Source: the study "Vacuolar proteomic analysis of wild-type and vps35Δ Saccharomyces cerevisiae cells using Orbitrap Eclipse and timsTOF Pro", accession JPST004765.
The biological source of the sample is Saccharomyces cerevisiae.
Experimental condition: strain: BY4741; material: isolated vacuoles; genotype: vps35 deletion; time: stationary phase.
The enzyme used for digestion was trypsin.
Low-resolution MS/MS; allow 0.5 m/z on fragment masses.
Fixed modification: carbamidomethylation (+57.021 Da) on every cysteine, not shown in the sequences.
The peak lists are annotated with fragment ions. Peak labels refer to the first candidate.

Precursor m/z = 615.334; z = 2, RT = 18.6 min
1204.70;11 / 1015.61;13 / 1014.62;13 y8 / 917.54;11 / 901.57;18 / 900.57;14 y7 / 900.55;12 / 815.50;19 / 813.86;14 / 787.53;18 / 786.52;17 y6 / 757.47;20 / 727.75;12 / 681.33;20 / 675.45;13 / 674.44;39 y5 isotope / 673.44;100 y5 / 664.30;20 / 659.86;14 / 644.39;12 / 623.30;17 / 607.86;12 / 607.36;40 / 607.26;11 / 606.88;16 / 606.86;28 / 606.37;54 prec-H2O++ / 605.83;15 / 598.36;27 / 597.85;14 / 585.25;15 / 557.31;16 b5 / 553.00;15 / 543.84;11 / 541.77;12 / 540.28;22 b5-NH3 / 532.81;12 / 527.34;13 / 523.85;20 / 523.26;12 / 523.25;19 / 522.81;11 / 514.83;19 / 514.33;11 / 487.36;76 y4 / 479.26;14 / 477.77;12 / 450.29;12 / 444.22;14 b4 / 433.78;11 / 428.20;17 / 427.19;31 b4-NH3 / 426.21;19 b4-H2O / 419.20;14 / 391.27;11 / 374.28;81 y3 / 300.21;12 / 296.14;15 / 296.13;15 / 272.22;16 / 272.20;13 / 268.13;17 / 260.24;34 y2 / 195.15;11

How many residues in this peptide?
It has 10 residues.

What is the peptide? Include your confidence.
#1 NTNNLWINLK - very high, 99%

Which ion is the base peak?
m/z 673.44 is y5: the last 5 residues (WINLK), charge 1+.

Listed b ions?
b4 and b5.